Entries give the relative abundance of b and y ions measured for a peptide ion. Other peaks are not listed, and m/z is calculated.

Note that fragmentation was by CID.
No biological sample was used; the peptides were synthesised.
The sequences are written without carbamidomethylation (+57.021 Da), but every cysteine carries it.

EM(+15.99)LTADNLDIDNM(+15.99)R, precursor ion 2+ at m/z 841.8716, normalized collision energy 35
• 277.085|46 "b2+"
• 322.154|40 "y2+"
• 390.169|54 "b3+"
• 436.197|212 "y3+"
• 491.217|41 "b4+"
• 551.224|999 "y4+"
• 561.248|8 "y9++"
• 562.254|45 "b5+"
• 596.767|9 "y10++"
• 647.291|93 "y11++"
• 664.308|414 "y5+"
• 677.281|74 "b6+"
• 703.833|122 "y12++"
• 777.350|17 "y13++"
• 779.335|916 "y6+"
• 791.324|55 "b7+"
• 892.419|294 "y7+"
• 904.408|99 "b8+"
• 1006.462|379 "y8+"
• 1019.435|117 "b9+"
• 1121.489|600 "y9+"
• 1132.519|168 "b10+"
• 1192.526|404 "y10+"
• 1247.546|78 "b11+"
• 1293.574|265 "y11+"
• 1361.589|20 "b12+"
• 1406.658|130 "y12+"
• 1508.624|18 "b13+"

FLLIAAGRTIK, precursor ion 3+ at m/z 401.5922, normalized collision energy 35
• 147.113|2 "y1+"
• 181.126|1 "y3++"
• 259.176|1 "y4++"
• 261.160|130 "b2+"
• 287.687|2 "y5++"
• 323.206|6 "y6++"
• 358.724|33 "y7++"
• 361.245|1 "y3+"
• 374.244|19 "b3+"
• 415.266|108 "y8++"
• 471.808|999 "y9++"
• 472.290|999 "b9++"
• 487.328|6 "b4+"
• 517.346|1 "y4+"
• 528.350|78 "y10++"
• 528.832|78 "b10++"
• 558.365|1 "b5+"
• 574.367|2 "y5+"
• 629.402|1 "b6+"
• 645.404|2 "y6+"
• 686.424|1 "b7+"
• 716.441|7 "y7+"
• 943.572|1 "b9+"

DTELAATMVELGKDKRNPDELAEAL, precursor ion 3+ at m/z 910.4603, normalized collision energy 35
• 332.182|6 "y3+"
• 346.124|91 "b3+"
• 403.219|9 "y4+"
• 459.209|76 "b4+"
• 516.303|11 "y5+"
• 530.246|85 "b5+"
• 564.288|2 "y10++"
• 601.283|50 "b6+"
• 628.336|128 "y11++"
• 645.345|25 "y6+"
• 680.345|24 "b13++"
• 702.330|36 "b7+"
• 749.897|16 "y13++"
• 760.372|21 "y7+"
• 778.407|72 "y14++"
• 801.906|41 "b15++"
• 834.949|92 "y15++"
• 857.425|57 "y8+"
• 879.956|28 "b16++"
• 899.471|78 "y16++"
• 932.439|18 "b9+"
• 936.978|21 "b17++"
• 949.005|217 "y17++"
• 971.468|24 "y9+"
• 985.504|26 "b18++"
• 1014.525|191 "y18++"
• 1043.018|147 "b19++"
• 1061.482|59 "b10+"
• 1100.568|865 "y20++"
• 1107.539|60 "b20++"
• 1127.569|329 "y10+"
• 1136.086|999 "y21++"
• 1164.081|140 "b21++"
• 1174.566|27 "b11+"
• 1192.628|480 "y22++"
• 1199.600|222 "b22++"
• 1231.588|13 "b12+"
• 1255.664|54 "y11+"
• 1257.149|265 "y23++"
• 1264.121|259 "b23++"
• 1299.639|78 "b24++"
• 1359.682|7 "b13+"
• 1370.691|14 "y12+"
• 1474.709|55 "b14+"
• 1498.786|1 "y13+"
• 1555.807|2 "y14+"
• 1668.891|5 "y15+"
• 1758.906|2 "b16+"
• 1872.948|1 "b17+"

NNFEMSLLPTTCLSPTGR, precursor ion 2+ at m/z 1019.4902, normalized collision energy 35
• 376.162|8 "b3+"
• 430.241|50 "y4+"
• 496.745|6 "y9++"
• 505.204|12 "b4+"
• 517.273|32 "y5+"
• 545.271|3 "y10++"
• 601.814|6 "y11++"
• 630.357|17 "y6+"
• 636.245|22 "b5+"
• 658.356|3 "y12++"
• 723.277|14 "b6+"
• 767.392|7 "y14++"
• 790.388|42 "y7+"
• 831.913|5 "y15++"
• 836.361|62 "b7+"
• 891.435|32 "y8+"
• 905.447|23 "y16++"
• 949.445|194 "b8+"
• 962.469|6 "y17++"
• 992.483|27 "y9+"
• 1046.498|1 "b9+"
• 1089.536|999 "y10+"
• 1147.545|8 "b10+"
• 1202.620|265 "y11+"
• 1248.593|18 "b11+"
• 1315.704|27 "y12+"
• 1402.736|50 "y13+"
• 1408.624|4 "b12+"
• 1521.708|27 "b13+"
• 1533.776|20 "y14+"
• 1608.740|45 "b14+"
• 1662.819|16 "y15+"
• 1705.792|1 "b15+"
• 1806.840|3 "b16+"
• 1809.887|1 "y16+"
• 1863.862|6 "b17+"

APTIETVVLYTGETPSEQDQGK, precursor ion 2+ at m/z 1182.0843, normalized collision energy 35
• 332.193|6 "y3+"
• 383.229|10 "b4+"
• 447.220|37 "y4+"
• 512.271|33 "b5+"
• 575.278|66 "y5+"
• 588.262|3 "y11++"
• 613.319|43 "b6+"
• 704.321|41 "y6+"
• 712.388|94 "b7+"
• 720.318|3 "y13++"
• 791.353|41 "y7+"
• 811.456|110 "b8+"
• 826.394|23 "y15++"
• 888.406|999 "y8+"
• 924.540|171 "b9+"
• 926.452|6 "y17++"
• 989.453|546 "y9+"
• 1047.516|21 "y19++"
• 1087.603|150 "b10+"
• 1098.039|11 "y20++"
• 1118.496|167 "y10+"
• 1146.566|17 "y21++"
• 1175.517|1 "y11+"
• 1188.651|18 "b11+"
• 1245.672|32 "b12+"
• 1276.565|668 "y12+"
• 1374.715|145 "b13+"
• 1439.629|714 "y13+"
• 1475.763|186 "b14+"
• 1552.713|429 "y14+"
• 1572.816|4 "b15+"
• 1651.781|283 "y15+"
• 1659.848|9 "b16+"
• 1750.849|40 "y16+"
• 1788.890|24 "b17+"
• 1851.897|33 "y17+"
• 1916.949|22 "b18+"
• 1980.940|18 "y18+"

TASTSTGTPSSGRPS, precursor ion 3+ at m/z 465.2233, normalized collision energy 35
• 173.092|227 "b2+"
• 203.103|12 "y2+"
• 252.132|9 "y5++"
• 260.124|27 "b3+"
• 344.175|611 "y7++"
• 359.204|10 "y3+"
• 361.172|28 "b4+"
• 394.698|24 "y8++"
• 416.225|75 "y4+"
• 423.209|16 "y9++"
• 473.733|17 "y10++"
• 503.257|49 "y5+"
• 517.249|53 "y11++"
• 549.251|14 "b6+"
• 567.773|77 "y12++"
• 590.289|50 "y6+"
• 596.284|8 "b13++"
• 606.273|17 "b7+"
• 611.289|999 "y13++"
• 646.807|19 "y14++"
• 687.342|143 "y7+"
• 707.321|123 "b8+"
• 788.390|3 "y8+"
• 804.373|1 "b9+"
• 845.411|1 "y9+"